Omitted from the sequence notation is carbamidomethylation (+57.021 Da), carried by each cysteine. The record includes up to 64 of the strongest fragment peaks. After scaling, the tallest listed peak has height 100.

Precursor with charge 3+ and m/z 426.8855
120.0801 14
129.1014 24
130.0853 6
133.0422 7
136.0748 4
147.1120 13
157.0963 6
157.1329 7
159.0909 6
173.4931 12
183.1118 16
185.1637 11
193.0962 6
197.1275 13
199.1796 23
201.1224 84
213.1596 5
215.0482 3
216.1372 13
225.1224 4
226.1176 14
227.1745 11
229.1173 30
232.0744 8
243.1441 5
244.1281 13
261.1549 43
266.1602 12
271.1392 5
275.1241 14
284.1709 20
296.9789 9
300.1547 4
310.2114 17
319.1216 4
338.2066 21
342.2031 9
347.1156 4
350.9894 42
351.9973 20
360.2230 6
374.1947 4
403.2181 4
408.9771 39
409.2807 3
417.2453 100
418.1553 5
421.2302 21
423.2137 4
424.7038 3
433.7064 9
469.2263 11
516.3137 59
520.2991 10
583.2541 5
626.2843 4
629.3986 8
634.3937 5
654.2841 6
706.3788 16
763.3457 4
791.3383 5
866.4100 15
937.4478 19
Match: LDIACWVHHK [0.99]
Theoretical neutral mass: 1277.6339 Da; Share of listed intensity explained: 35%; Bonds covered: 8 of 9; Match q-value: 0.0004; Protein match: Cathepsin D (Ctsd, P18242); Protein's organism: Mus musculus; Neutral mass: 1277.635 Da
Explained peaks: 201.1224 [a2], 229.1173 [b2], 129.1014 [y1-H2O], 421.2302 [y3], 284.1709 [y2], 937.4478 [y7], 706.3788 [y5], 866.4100 [y6], 147.1120 [y1], 266.1602 [y2-H2O], 469.2263 [y7++], 520.2991 [y4], 342.2031 [b3], 433.7064 [y6++], 133.0422 [immonium C(cam)], 159.0909 [immonium W], 130.0853 [y1-NH3], 418.1553 [int(ACW)], 423.2137 [int(WVH)], 403.2181 [y3-H2O], 300.1547 [int(DIA)], 374.1947 [int(VHH)]

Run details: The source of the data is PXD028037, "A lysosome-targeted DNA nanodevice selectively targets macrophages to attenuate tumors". The sample is from Mus musculus. Proteins were proteolysed with trypsin. Spectra from Orbitrap Fusion Lumos, fragmentation method HCD.